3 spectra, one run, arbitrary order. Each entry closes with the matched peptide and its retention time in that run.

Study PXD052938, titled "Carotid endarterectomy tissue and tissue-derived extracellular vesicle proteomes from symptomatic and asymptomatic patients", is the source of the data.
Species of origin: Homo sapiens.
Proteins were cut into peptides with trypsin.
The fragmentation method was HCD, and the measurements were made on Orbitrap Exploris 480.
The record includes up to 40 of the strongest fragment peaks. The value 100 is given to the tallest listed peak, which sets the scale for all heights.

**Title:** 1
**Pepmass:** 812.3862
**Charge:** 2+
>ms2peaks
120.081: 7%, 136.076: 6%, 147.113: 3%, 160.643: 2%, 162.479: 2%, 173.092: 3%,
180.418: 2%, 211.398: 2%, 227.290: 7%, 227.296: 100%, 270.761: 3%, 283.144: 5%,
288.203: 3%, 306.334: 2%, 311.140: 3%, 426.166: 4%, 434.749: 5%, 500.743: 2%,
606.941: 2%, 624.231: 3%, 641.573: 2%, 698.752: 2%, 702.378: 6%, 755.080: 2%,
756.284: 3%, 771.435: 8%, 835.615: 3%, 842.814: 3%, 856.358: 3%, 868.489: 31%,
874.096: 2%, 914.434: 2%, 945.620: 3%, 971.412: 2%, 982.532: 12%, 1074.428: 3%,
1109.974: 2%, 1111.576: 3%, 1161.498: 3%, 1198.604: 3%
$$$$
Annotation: 288.203: y2, 771.435: y7, 868.489: y8, 434.749: y8++, 982.532: y9, 1111.576: y10, 1198.604: y11, 311.140: b2, 426.166: b3, 756.284: b6, 624.231: b5-H2O, 283.144: a2, 120.081: imm. F, 136.076: imm. Y
Putative peptide: FYDSENPPASEVLR
Certainty: 99%
Lower-ranked matches: none in contention
Retention time: 42.9 min

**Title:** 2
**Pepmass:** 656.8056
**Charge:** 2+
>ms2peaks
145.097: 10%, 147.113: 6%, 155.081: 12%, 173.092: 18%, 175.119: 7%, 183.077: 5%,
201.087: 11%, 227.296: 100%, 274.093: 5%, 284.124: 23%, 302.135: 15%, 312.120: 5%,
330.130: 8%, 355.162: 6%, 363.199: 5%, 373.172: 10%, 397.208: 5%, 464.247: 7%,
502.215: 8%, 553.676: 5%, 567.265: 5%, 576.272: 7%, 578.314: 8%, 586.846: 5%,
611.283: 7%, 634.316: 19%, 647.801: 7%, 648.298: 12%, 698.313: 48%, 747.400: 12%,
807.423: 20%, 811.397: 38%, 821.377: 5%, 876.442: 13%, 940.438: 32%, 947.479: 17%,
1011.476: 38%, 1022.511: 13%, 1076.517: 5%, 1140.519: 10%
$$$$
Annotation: 175.119: y1, 363.199: y3, 464.247: y4, 611.283: y5, 698.313: y6, 811.397: y7, 940.438: y8, 1011.476: y9, 1140.519: y10, 173.092: b2, 302.135: b3, 373.172: b4, 502.215: b5, 634.316: y6-CH4SO, 747.400: y7-CH4SO, 876.442: y8-CH4SO, 947.479: y9-CH4SO, 1076.517: y10-CH4SO, 155.081: b2-H2O, 284.124: b3-H2O, 355.162: b4-H2O, 145.097: a2, 647.801: parent-H2O++, 648.298: parent-NH3++, 183.077: internal EA-H2O, 201.087: internal EA, 312.120: internal EAE-H2O, 330.130: internal EAE
Putative peptide: ATEAEISM(+15.99)TSTR
Certainty: 99%
Lower-ranked matches: none in contention
Retention time: 12.6 min

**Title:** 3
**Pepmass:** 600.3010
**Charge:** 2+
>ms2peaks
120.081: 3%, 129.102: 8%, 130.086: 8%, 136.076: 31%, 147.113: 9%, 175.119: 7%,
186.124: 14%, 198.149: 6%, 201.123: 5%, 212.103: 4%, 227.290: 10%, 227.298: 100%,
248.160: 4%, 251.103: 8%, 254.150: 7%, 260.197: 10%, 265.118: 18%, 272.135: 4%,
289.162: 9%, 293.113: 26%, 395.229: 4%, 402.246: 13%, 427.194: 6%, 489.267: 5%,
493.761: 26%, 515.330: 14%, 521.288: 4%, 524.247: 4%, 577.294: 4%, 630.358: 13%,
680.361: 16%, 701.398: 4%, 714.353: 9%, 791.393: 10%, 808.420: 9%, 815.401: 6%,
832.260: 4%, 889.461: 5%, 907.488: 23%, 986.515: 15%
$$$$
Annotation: 147.113: y1, 248.160: y2, 395.229: y3, 680.361: y6, 808.420: y7, 907.488: y8, 293.113: b2, 129.102: y1-H2O, 130.086: y1-NH3, 791.393: y7-NH3, 265.118: a2, 120.081: imm. F, 136.076: imm. Y
Putative peptide: YEVQGEVFTK
Certainty: 99%
Lower-ranked matches: none in contention
Retention time: 32.4 min